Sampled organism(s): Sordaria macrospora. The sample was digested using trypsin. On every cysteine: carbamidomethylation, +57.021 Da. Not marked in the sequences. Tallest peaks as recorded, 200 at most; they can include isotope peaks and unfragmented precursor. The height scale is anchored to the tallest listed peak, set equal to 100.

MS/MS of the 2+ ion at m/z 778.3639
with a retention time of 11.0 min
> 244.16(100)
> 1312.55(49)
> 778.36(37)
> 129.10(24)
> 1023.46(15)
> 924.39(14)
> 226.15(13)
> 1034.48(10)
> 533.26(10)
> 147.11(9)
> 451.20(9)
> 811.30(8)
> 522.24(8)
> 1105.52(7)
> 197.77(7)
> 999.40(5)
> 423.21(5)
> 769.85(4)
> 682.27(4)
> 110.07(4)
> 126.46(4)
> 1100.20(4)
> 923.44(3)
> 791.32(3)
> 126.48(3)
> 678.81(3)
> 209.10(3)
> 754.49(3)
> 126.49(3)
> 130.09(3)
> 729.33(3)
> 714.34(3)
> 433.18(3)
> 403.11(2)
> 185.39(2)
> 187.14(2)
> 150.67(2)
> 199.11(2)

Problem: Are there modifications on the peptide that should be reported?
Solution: No reportable modification.

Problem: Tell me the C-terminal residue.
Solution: Residue: lysine (K).

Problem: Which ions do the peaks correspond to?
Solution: 147.11 is y1, 244.16 is y2, 533.26 is y5, 1034.48 is y9, 1105.52 is y10, 678.81 is y12++, 451.20 is b5, 522.24 is b6, 682.27 is b7, 811.30 is b8, 924.39 is b9, 1023.46 is b10, 1312.55 is b13, 129.10 is y1-H2O, 130.09 is y1-NH3, 226.15 is y2-H2O, 423.21 is a5, 769.85 is precursor-NH3++, 778.36 is precursor++, 209.10 is internal-HA, 110.07 is imm. H

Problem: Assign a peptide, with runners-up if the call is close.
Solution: AAGNHACELVSSDPK, 0.99

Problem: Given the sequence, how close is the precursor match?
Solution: The calculated m/z equals 778.3621; accordingly, the error equals +2.3 ppm.

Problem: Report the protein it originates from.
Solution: RTT106 protein (rtt106, A0A8S9A1S6), residues 235 to 249.

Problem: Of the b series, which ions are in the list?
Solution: b5, b6, b7, b8, b9, b10 and b13.

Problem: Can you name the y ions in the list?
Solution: y1, y2, y5, y9, y10 and y12.